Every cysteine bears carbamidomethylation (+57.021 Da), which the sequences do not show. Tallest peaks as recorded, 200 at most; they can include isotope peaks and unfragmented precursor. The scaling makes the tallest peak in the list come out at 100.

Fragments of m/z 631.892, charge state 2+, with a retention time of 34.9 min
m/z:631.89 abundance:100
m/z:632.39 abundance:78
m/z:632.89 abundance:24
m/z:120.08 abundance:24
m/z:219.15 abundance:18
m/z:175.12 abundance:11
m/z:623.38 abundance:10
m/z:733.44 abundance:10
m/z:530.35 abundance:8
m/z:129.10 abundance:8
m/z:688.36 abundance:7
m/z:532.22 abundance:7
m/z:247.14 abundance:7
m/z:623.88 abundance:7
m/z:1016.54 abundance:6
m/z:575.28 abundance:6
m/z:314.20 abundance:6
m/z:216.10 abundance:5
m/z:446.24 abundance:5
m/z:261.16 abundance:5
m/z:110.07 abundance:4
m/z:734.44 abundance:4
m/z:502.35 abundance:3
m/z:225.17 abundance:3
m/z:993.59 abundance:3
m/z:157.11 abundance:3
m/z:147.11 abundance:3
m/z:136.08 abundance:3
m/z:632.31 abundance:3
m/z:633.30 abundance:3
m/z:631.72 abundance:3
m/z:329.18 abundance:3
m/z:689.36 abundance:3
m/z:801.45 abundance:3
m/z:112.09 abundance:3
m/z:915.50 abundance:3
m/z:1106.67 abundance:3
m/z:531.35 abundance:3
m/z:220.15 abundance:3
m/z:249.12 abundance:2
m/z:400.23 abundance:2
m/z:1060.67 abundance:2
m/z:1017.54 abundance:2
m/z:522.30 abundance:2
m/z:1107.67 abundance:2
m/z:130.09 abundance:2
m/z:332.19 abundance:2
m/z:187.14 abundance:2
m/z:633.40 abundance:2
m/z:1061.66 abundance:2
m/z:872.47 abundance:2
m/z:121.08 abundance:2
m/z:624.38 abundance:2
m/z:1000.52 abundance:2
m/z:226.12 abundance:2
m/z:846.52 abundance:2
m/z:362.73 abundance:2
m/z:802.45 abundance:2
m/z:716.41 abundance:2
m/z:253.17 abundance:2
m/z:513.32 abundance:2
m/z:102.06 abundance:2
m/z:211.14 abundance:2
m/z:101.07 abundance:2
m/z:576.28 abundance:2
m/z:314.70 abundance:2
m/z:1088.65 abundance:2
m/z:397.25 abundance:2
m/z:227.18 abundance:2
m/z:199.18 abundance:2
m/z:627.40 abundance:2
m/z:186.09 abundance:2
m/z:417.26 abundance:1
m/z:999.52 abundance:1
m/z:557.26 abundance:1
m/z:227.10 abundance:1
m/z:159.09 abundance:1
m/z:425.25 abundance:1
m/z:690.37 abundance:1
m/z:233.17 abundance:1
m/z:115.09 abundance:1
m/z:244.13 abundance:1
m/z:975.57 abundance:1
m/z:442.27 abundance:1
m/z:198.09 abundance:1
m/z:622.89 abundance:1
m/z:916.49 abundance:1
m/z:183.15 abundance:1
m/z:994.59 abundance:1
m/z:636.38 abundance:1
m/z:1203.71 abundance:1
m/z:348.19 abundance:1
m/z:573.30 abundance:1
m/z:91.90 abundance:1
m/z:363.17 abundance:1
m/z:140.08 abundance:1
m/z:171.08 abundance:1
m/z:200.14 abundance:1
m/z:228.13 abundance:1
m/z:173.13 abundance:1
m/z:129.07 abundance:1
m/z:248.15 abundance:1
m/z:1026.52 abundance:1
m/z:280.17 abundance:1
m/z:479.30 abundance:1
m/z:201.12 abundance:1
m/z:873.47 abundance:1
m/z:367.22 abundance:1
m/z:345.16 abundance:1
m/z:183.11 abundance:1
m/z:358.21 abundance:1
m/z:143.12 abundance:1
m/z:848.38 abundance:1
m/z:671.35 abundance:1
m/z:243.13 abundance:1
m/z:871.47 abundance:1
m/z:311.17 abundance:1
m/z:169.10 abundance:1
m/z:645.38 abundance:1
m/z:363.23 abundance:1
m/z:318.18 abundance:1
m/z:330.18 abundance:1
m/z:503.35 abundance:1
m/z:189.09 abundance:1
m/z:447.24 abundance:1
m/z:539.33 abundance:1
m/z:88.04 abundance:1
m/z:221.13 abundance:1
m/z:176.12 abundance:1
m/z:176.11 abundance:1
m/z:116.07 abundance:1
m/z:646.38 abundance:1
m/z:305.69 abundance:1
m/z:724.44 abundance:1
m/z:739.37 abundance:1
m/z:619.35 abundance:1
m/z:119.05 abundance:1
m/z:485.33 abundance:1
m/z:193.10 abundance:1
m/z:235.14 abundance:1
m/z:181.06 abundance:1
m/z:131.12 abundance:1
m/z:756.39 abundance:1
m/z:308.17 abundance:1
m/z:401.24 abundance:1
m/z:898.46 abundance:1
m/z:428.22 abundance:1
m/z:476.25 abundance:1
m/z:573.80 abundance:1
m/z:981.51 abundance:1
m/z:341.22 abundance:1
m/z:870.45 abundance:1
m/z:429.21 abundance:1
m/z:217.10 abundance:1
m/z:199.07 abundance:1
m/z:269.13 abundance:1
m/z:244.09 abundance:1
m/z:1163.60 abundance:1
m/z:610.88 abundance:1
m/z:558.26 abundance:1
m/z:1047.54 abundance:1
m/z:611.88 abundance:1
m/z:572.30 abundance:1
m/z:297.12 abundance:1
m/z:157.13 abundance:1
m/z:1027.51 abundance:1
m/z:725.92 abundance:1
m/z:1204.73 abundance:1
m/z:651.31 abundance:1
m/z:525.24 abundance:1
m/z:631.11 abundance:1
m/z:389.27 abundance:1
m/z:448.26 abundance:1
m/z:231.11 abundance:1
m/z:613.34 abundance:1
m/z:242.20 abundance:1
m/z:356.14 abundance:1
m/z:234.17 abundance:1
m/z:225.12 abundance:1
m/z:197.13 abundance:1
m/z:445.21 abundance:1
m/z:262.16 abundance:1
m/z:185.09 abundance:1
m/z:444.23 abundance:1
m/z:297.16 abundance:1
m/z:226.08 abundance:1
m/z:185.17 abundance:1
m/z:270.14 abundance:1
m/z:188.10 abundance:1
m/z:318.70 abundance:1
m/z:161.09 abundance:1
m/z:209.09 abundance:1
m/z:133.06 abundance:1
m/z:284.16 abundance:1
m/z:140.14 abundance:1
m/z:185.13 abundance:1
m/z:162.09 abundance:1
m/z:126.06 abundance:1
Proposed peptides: {"RIFLPPPPGIR": "high, 99%"}
Modifications: none | Elemental formula: C61H99N17O12 | Monoisotopic mass: 1261.7659 Da | Share of listed intensity explained: 61% | Cleavages seen: 8 of 10 | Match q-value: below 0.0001 | Protein: Probable ATP-dependent RNA helicase DHX40 (DHX40, Q8IX18) | Species: Homo sapiens
Marked peaks: 631.89 is precursor^2, 632.39 is precursor^2 M+1, 632.89 is precursor^2 M+2, 120.08 is imm. F, 175.12 is y(1), 623.38 is precursor-NH3^2, 733.44 is y(7), 530.35 is b(4), 623.88 is precursor-NH3^2 M+1, 314.20 is b(5)^2, 734.44 is y(7) M+1, 502.35 is a(4), 993.59 is y(9), 157.11 is y(1)-H2O, 112.09 is imm. R-NH3, 1106.67 is y(10), 531.35 is b(4) M+1, 400.23 is b(3)-NH3, 522.30 is y(5)-NH3, 1107.67 is y(10) M+1, 633.40 is precursor^2 M+3, 121.08 is imm. F M+1, 624.38 is precursor-NH3^2 M+2, 846.52 is y(8), 362.73 is b(6)^2, 716.41 is y(7)-NH3, 253.17 is b(2)-NH3, 513.32 is b(4)-NH3, 314.70 is b(5)^2 M+1, 627.40 is b(5), 417.26 is b(3), 425.25 is y(4)-NH3, 975.57 is b(9), 622.89 is precursor-H2O^2, 994.59 is y(9) M+1, 636.38 is y(6), 367.22 is y(7)^2, 358.21 is int FLP, 363.23 is b(6)^2 M+1, 503.35 is a(4) M+1, 539.33 is y(5), 176.12 is y(1) M+1, 305.69 is b(5)-NH3^2, 724.44 is b(6), 619.35 is y(6)-NH3, 401.24 is b(3)-NH3 M+1, 389.27 is a(3), 242.20 is a(2), 318.70 is y(6)^2

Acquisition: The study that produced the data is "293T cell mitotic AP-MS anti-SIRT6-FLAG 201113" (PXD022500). The origin of the sample is Homo sapiens. Recorded for this sample: strain: HEK293T; material: cells; treatment: paclitaxel (mitotic arrest); time: mitosis; medium: DMEM with 10% fetal bovine serum; extract: anti-FLAG immunoprecipitation, in-gel digest. The proteins underwent trypsin digestion. Tandem mass spectra were obtained on Q Exactive HF by means of HCD fragmentation.